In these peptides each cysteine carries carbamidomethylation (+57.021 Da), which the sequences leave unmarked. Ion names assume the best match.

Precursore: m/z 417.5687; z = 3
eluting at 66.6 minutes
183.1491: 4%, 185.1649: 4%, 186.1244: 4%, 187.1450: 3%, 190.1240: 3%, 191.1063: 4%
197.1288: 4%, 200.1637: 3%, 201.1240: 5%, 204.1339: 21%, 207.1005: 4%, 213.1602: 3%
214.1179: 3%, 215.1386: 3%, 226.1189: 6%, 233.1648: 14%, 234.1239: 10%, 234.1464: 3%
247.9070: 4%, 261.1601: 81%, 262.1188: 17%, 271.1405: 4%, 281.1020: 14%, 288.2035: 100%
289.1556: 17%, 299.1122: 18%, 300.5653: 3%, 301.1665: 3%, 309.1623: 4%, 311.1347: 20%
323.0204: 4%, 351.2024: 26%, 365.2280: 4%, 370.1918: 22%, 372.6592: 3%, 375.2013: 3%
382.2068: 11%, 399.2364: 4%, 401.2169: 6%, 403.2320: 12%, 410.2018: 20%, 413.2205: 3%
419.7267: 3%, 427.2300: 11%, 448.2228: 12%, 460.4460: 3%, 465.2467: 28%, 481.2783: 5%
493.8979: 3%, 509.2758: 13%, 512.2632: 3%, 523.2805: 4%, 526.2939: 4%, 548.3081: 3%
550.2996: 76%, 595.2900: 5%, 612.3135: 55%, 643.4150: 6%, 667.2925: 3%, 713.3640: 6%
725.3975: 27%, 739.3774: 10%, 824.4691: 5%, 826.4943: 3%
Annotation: 186.1244 y2-H2O+, 204.1339 y2+, 271.1405 b3+, 311.1347 b4-NH3+, 351.2024 y3+, 375.2013 internal LFN, 399.2364 a5+, 410.2018 b5-NH3+, 427.2300 b5+, 448.2228 y4-NH3+, 465.2467 y4+, 509.2758 b6-NH3+, 526.2939 b6+, 595.2900 y5-NH3+, 612.3135 y5+, 725.3975 y6+, 824.4691 y7+
Likeliest peptide: GNVGVVLFNFGK (0.99)
Mods: none; Formula: C59H91N15O15; Calculated mass: 1249.6819 Da; Bonds covered: 7 of 11; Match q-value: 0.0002; Source protein: Deoxyuridine 5'-triphosphate nucleotidohydrolase, mitochondrial (DUT, P33316); Protein positions: 195-206; Organism: Homo sapiens; Precursor neutral mass: 1249.684 Da; Order taken from the database: G1-V3, G4-V5, G11-K12

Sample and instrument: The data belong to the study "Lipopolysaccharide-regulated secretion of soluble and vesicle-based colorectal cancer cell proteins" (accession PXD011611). The material is from Homo sapiens. The sample: health: colorectal cancer. Digest: trypsin. Acquisition: HCD on Q Exactive.